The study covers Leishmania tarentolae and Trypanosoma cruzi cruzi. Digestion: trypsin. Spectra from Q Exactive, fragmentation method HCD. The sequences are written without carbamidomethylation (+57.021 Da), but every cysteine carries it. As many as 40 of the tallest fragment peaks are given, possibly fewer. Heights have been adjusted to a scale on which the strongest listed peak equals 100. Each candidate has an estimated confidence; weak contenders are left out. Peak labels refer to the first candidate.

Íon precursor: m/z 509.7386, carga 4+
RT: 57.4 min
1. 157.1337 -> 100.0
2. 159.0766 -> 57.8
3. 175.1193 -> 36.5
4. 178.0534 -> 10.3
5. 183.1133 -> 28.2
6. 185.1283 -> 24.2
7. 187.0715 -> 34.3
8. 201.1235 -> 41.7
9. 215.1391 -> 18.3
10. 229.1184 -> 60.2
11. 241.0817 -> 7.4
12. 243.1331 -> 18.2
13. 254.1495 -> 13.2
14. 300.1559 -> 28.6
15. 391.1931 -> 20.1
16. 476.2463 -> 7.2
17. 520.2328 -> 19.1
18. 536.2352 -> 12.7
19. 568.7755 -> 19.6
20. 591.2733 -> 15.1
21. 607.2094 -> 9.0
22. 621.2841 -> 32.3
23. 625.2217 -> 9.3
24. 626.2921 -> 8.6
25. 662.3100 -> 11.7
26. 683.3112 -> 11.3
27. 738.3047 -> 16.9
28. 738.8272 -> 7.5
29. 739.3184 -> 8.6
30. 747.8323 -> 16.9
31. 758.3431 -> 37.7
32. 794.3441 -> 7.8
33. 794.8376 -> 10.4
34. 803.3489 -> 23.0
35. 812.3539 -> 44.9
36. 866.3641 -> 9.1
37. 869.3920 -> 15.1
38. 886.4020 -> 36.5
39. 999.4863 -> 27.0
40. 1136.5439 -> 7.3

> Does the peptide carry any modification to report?
No, nothing to report.

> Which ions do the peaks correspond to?
175.1193 y1 +R, 391.1931 y3 +SE, 520.2328 y4 +E, 621.2841 y5 +T, 758.3431 y6 +H, 886.4020 y7 +Q, 999.4863 y8 +L, 1136.5439 y9 +H, 568.7755 y9++, 626.2921 y10++ +D, 683.3112 y11++ +N, 747.8323 y12++ +E, 812.3539 y13++ +E, 229.1184 b2 +ID, 300.1559 b3 +A, 738.8272 y12-H2O++, 739.3184 y12-NH3++, 803.3489 y13-H2O++, 201.1235 a2, 157.1337 int(AI-CO), 159.0766 int(DA-CO), 185.1283 int(AI), 187.0715 int(DA), 215.1391 int(IE-CO), 243.1331 int(IE)

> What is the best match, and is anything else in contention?
IDAIEENDHLQHTESER
Certainty: 0.99

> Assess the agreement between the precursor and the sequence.
The expected m/z is 509.7383, making the error +0.5 ppm.

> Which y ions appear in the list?
y1, y3, y4, y5, y6, y7, y8, y9, y10, y11, y12 and y13.

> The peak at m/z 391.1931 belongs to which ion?
You are looking at y3 at m/z 391.1931, which corresponds to the last 3 residues (SER), charge 1+.

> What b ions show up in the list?
b2 and b3.